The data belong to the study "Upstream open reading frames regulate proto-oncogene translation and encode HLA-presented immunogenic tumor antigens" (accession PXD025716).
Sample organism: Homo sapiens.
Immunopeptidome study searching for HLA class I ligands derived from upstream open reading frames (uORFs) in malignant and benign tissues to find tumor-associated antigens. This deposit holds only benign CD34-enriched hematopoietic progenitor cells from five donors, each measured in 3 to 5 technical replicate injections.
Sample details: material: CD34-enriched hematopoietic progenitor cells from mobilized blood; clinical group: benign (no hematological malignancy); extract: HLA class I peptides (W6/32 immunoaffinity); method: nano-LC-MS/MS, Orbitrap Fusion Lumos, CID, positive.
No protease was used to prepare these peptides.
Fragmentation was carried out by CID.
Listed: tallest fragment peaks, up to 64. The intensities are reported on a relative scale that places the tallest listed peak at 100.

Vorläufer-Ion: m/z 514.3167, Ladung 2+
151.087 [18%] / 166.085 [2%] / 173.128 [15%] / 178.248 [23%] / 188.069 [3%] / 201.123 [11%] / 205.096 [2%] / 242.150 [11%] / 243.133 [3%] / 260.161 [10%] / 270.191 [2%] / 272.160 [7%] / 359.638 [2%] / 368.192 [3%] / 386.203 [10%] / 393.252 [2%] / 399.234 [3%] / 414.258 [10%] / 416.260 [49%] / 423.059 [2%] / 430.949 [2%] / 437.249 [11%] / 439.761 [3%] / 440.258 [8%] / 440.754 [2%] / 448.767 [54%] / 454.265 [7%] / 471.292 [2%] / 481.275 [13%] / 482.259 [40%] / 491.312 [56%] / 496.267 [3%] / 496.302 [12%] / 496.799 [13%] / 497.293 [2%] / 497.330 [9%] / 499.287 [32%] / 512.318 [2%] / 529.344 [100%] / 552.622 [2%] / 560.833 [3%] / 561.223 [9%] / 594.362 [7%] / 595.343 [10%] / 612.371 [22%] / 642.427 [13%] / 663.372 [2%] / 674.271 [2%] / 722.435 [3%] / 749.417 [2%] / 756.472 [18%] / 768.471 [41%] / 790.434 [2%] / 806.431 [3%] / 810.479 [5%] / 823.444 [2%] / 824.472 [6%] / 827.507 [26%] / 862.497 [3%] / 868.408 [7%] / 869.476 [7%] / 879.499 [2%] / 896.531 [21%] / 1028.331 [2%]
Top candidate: SLANIIRQL, probability 99%
Precursor error: +0.3 ppm
Intensity explained: 71%
Backbone bonds with an ion: 7 of 8
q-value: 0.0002
Protein: Actin-binding protein WASF1 (WASF1, Q92558)
Precursor neutral mass: 1026.619 Da
Stretches of unproven order: S1-L2
Identified fragments:
- y4, 529.344
- b8^2+, 448.767
- y3, 416.260
- b7, 768.471
- b5-17, 482.259
- b5, 499.287
- y7, 827.507
- b6, 612.371
- b8, 896.531
- y6, 756.472
- a2, 173.128
- y5, 642.427
- b5-18, 481.275
- y2-18, 242.150
- b2, 201.123
- b6-17, 595.343
- y2, 260.161
- y7^2+, 414.258
- b4, 386.203
- b8-17^2+, 440.258
- b3, 272.160
- b6-18, 594.362
- y7-17, 810.479
- y2-17, 243.133
- y3-17, 399.234
- b4-18, 368.192
- b8-18^2+, 439.761
- a5, 471.292
- b8-17, 879.499
- y4-17, 512.318
- int(IR), 270.191